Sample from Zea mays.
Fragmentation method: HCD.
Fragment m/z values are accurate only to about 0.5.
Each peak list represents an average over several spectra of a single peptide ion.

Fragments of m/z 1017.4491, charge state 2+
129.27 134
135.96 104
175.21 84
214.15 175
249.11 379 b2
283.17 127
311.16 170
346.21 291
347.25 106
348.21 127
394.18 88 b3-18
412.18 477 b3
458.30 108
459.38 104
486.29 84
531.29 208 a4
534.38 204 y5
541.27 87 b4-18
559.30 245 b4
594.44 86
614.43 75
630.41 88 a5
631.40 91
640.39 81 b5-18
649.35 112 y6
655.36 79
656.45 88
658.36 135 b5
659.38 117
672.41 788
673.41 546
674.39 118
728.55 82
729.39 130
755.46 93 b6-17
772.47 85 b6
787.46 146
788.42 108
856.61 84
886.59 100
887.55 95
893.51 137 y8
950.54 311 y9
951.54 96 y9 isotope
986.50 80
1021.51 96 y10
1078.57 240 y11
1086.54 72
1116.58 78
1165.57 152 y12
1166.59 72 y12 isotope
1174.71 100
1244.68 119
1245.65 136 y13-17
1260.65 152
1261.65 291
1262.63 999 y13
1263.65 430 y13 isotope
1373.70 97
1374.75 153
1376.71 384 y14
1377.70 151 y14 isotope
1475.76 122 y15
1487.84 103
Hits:
1. TM[Oxidation]YFVNPSGAGPFDSNGEK (confidence 99%)
Monoisotopic mass: 2032.8837 Da
Matched intensity: 50%
Cleavages seen: 12 of 18
Residues whose order the peaks leave open: T1-M2, P12-F13, S15-K19